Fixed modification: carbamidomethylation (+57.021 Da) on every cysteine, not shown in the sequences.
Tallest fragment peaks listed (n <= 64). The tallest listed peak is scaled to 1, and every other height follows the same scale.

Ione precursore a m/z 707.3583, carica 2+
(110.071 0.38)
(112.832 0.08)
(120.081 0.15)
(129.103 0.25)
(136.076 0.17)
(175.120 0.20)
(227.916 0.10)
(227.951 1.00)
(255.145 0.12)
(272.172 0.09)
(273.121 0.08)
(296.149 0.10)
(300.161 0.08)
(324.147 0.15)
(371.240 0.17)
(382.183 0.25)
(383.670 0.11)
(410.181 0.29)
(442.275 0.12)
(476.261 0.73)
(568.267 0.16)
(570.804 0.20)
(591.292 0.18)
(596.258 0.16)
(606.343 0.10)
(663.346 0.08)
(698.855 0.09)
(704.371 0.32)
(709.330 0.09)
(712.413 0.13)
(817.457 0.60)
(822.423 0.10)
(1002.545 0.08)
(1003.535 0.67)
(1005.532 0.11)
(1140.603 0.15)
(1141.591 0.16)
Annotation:
476.261 → y(4)
1003.535 → y(8)
817.457 → y(7)
110.071 → immonium H
704.371 → y(6)
410.181 → b(4)
382.183 → a(4)
175.120 → y(1)
570.804 → y(9) 2+
591.292 → y(5)
596.258 → b(5)
1140.603 → y(9)
324.147 → internal-HW
120.081 → immonium F
255.145 → y(2)-NH3
822.423 → b(7)
296.149 → internal-HW-CO
709.330 → b(6)
272.172 → y(2)
273.121 → b(3)
663.346 → y(11) 2+
Match: SGQHWLLDGFPR picked at isotope +1
Match confidence: 99%
PTMs: none
Explained intensity: 64%
Bonds covered: 9 of 11
Measured neutral mass: 1412.702 Da (M+1 peak)
Residues the ladder does not order: G2-Q3, G9-F10

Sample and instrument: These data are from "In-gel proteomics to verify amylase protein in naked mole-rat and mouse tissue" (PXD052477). Species listed for the study: Mus musculus and Heterocephalus glaber. The sample: extract: in-gel tryptic digest. Peptides were generated by digestion with trypsin. Recorded with HCD fragmentation (instrument: Orbitrap Exploris 480).